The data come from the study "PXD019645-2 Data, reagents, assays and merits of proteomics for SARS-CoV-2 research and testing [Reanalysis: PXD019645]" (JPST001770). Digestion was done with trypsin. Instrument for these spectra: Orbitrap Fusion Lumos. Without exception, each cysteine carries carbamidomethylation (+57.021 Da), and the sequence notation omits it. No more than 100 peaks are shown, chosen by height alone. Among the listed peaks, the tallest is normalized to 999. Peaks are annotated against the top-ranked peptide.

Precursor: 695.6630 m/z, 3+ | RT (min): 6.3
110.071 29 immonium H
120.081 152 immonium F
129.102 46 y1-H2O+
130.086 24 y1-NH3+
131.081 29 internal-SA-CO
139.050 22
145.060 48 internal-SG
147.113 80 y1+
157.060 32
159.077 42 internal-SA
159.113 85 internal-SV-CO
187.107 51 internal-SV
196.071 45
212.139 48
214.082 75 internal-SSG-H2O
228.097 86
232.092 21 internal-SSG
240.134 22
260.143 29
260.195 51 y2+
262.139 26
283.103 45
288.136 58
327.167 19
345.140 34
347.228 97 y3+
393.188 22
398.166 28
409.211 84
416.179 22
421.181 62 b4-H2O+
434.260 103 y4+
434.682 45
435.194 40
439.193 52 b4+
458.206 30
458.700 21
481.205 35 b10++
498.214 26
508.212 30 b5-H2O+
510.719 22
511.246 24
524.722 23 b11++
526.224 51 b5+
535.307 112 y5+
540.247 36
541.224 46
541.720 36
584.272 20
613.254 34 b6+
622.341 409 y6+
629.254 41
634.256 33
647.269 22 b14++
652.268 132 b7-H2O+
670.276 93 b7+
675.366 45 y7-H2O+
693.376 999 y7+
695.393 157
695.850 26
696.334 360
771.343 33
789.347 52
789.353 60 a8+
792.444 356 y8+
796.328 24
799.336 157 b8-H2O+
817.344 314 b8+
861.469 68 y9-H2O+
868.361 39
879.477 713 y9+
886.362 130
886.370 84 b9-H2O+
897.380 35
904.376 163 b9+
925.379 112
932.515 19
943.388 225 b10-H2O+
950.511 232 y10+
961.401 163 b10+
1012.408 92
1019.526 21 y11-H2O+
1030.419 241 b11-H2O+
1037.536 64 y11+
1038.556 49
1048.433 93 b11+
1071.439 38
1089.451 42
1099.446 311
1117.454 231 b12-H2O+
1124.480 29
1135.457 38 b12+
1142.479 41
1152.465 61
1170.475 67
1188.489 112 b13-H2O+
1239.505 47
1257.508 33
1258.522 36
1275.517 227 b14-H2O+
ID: EATHSSGFSGSSASVASTSSIK
Posterior probability: 99%
PTMs: none
Formula: C85H137N25O36
Mass error: +0.7 ppm
Share of listed intensity explained: 70%
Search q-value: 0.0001
Observed mass: 2083.967 Da
Order not shown by the fragments: E1-H4